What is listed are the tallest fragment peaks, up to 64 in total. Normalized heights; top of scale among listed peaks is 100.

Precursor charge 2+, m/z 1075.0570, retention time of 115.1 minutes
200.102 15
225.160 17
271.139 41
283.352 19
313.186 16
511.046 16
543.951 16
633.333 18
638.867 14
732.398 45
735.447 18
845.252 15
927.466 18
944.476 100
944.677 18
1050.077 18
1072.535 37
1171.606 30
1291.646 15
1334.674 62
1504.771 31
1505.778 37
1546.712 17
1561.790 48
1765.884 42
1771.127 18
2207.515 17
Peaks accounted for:
int AQ: 200.102
b3: 271.139
int AQL: 313.186
y7: 633.333
y8: 732.398
y10: 944.476
y11: 1072.535
y12: 1171.606
y13: 1334.674
y15: 1504.771
y15 isotope: 1505.778
y16: 1561.790
y18: 1765.884
Shortlist:
1. AAQLGFGGIYVQPDVGGSGLSR | 90%
Modifications: none
Molecular formula: C95H149N27O30
Precursor mass error: +1.4 ppm
Intensity explained: 69%
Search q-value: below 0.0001
Protein: Isobutyryl-CoA dehydrogenase, mitochondrial (acad8, A0A8P4K657)
Residues: 84-105
Organism: Dicentrarchus labrax
Precursor neutral mass: 2148.099 Da

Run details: The sample derives from Dicentrarchus labrax. The sample: material: liver; time: 85 days of feeding. Proteins were digested with trypsin. MS used: Q Exactive.